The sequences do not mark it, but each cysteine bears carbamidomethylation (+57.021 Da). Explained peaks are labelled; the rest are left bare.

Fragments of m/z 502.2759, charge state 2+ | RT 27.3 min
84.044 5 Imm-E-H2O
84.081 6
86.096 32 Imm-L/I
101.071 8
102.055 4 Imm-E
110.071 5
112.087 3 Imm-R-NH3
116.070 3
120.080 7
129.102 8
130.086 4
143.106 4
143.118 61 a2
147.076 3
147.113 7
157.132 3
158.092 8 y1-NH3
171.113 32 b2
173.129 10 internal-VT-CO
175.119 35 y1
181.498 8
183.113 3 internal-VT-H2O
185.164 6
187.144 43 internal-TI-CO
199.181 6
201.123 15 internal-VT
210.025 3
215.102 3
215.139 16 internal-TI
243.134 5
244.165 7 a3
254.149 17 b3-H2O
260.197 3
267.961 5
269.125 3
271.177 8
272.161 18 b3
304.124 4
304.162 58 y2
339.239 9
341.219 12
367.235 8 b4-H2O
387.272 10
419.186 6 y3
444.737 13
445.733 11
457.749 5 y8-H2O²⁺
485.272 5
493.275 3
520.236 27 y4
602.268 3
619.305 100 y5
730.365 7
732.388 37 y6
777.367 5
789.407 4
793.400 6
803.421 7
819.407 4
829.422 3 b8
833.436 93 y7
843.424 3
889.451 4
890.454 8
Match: AVTIVTDER (high, 99%)
PTMs: none | Molecular formula: C42H74N12O16 | Monoisotopic mass: 1002.5346 Da | Precursor mass error: +2.7 ppm | Intensity explained: 74% | Bond coverage: 7 of 8 | Organism: Toxoplasma gondii

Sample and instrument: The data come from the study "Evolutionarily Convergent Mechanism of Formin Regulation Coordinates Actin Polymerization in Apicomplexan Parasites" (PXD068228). The biological material was derived from Toxoplasma gondii ME49. Conditions of this sample: strain: ME49; extract: in-gel tryptic digest. The protein sample was treated with trypsin for digestion. For these measurements the instrument was Orbitrap Eclipse.